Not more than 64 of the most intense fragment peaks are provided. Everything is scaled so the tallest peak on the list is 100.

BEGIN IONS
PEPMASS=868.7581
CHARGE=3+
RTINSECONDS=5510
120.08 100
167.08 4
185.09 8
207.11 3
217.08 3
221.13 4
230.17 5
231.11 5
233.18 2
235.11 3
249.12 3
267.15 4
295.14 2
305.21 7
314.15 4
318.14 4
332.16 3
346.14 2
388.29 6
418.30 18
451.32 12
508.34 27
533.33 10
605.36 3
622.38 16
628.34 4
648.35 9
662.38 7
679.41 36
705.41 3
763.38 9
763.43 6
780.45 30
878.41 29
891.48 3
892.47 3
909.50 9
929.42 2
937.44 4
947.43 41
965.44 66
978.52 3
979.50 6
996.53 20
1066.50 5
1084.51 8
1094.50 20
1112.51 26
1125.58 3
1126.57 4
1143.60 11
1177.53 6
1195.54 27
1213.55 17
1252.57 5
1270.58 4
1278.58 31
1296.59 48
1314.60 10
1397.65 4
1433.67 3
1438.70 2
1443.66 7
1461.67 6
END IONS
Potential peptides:
- (+304.21)-IN(+0.98)DDDSFTTFFSETGNGK(+304.21) (prob. 99%)
PTMs: a TMTpro tag on the N-terminus, deamidation on N2 and a TMTpro tag on K18
Formula: C102[13C]14H172N22[15N]4O41
Calculated monoisotopic mass: 2603.2524 Da
Error: +0.0 ppm
Intensity explained: 87%
Cleavages seen: 17 of 17
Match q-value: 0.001
Ion assignments: F immonium (120.08), b6 (965.44), b9-H2O (1296.59), b6-H2O (947.43), y4 (679.41), y5 (780.45), b5 (878.41), y2 (508.34), b8-H2O (1195.54), b7 (1112.51), y7 (996.53), b7-H2O (1094.50), b1 (418.30), b8 (1213.55), y3 (622.38), y1 (451.32), y8 (1143.60), b2 (533.33), b9 (1314.60), y6 (909.50), b4 (763.38), b3 (648.35), a7 (1084.51), b10-H2O (1443.66), tag ion (305.21), y4-NH3 (662.38), y7-NH3 (979.50), y5-NH3 (763.43), b10 (1461.67), internal FT-H2O (231.11), internal FT-CO (221.13), internal FF-CO (267.15), y8-NH3 (1126.57), a6 (937.44), internal FT (249.12), y7-H2O (978.52), internal SF (235.11), internal SE (217.08), y3-NH3 (605.36), y6-NH3 (892.47), y6-H2O (891.48), internal SF-CO (207.11), y8-H2O (1125.58), a10 (1433.67), internal FF (295.14)

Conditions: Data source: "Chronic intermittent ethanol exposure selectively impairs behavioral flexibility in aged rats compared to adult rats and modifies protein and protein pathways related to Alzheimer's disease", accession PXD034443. Material from Rattus norvegicus was analysed. Experimental condition: material: hippocampus; time: young adult (8 weeks old at start); tmt mix: ethanol gavage and water gavage rats; fraction: 19. Digestion was done with trypsin. The instrument was Q Exactive HF.